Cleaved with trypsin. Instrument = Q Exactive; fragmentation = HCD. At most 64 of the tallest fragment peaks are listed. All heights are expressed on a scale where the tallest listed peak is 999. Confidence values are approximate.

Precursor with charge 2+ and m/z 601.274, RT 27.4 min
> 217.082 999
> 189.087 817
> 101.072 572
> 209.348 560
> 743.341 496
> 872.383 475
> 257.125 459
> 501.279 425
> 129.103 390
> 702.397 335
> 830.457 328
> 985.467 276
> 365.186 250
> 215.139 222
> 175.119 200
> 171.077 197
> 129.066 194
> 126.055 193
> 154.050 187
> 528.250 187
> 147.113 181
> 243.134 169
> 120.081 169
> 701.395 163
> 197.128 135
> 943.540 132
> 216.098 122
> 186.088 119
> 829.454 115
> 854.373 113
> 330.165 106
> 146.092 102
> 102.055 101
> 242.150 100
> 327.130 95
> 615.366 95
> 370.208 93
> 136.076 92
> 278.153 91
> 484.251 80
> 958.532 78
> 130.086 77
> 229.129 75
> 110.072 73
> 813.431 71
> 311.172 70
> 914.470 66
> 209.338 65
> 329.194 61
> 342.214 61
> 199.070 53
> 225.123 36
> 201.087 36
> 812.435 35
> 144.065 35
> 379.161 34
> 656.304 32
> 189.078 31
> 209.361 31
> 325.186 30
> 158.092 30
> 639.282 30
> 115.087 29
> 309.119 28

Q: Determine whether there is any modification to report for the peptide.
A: Modifications to report: none.

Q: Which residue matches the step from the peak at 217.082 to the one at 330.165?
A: A difference of 113.083 is observed; it matches leucine or isoleucine (L/I), residue mass 113.084.

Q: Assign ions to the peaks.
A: Q immonium (101.072); E immonium (102.055); y1-H2O (129.103); y1-NH3 (130.086); Y immonium (136.076); y1 (147.113); a2 (189.087); b2-H2O (199.070); b2 (217.082); y2 (278.153); b3 (330.165); y3 (365.186); internal SQY (379.161); y4 (528.250); y5-NH3 (639.282); y5 (656.304); y6 (743.341); y7-H2O (854.373); y7 (872.383); y8 (985.467)

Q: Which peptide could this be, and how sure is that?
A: SEIESQYSMK
Confidence: 0.99
Not ruled out: nothing close

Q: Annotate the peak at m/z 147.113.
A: m/z 147.113 = y1; the last residue (K), charge 1+.

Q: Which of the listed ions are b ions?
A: b2 and b3.